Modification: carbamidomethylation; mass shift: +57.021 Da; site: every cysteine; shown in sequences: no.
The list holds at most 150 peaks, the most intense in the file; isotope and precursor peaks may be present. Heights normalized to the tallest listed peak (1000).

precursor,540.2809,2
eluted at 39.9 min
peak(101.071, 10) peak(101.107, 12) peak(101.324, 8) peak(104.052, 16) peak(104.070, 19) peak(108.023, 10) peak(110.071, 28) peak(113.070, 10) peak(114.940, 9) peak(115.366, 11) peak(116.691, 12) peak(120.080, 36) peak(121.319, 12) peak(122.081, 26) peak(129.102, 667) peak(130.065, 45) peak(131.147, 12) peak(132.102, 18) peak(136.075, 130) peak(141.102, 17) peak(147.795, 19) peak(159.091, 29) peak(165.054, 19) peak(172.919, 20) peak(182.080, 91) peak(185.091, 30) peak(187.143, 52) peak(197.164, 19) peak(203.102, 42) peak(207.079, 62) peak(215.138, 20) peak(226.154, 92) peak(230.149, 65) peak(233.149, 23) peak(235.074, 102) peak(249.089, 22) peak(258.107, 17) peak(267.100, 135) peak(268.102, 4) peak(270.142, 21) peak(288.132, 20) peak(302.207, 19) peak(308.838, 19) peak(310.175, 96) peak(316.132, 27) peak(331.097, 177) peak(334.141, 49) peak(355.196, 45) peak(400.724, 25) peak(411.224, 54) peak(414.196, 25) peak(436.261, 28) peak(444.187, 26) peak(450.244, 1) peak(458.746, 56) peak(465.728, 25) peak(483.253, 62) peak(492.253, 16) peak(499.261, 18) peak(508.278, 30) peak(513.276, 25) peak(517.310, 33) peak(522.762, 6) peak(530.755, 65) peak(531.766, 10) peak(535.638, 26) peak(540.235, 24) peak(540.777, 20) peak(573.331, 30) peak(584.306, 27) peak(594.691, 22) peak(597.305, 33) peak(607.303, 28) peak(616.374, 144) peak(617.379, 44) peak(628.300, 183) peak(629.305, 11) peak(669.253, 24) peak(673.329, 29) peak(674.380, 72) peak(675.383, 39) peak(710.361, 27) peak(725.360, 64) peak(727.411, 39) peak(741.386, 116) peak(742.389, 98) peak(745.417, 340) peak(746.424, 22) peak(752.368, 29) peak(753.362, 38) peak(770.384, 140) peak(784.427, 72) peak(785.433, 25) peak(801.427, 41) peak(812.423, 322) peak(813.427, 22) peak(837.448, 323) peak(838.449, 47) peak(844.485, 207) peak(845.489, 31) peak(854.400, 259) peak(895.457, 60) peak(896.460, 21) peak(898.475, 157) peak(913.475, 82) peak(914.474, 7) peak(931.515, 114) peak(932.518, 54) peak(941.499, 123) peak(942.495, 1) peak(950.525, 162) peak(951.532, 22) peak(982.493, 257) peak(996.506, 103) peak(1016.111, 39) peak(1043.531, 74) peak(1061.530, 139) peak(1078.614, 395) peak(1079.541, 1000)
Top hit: PKEQWTKY
Est. probability: 0.99
Molecular formula: C51H74N12O14 | Calculated monoisotopic mass: 1078.5447 Da | Precursor error: +2.3 ppm | Explained intensity: 31% | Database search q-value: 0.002
Peak labels: 101.071 -> imm Q, 101.107 -> imm K, 136.075 -> imm Y, 159.091 -> imm W, 182.080 -> y1, 226.154 -> b2, 310.175 -> y2, 355.196 -> b3, 411.224 -> y3, 483.253 -> b4, 531.766 -> precursor-NH3++, 597.305 -> y4, 725.360 -> y5, 742.389 -> a6, 752.368 -> b6-H2O, 753.362 -> b6-NH3, 770.384 -> b6, 854.400 -> y6, 898.475 -> b7, 982.493 -> y7, 1079.541 -> precursor
Probable second peptide in the scan: KLYTGLREV [z=2] - 573.331 -> y5, 674.380 -> y6, 837.448 -> y7, 950.525 -> y8

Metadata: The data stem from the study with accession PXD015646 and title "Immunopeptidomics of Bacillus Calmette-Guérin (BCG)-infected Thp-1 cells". The sample: organism: Homo sapiens infected with Mycobacterium bovis BCG; strain: THP-1; material: macrophage-like cells (PMA-differentiated); treatment: infection with BCG-GFP; extract: HLA class I-bound peptides (W6/32 immunoprecipitation); fraction: pooled odd HPLC fractions. No digest: the peptides were measured without adding a protease. Acquisition instrument: Orbitrap Fusion Lumos.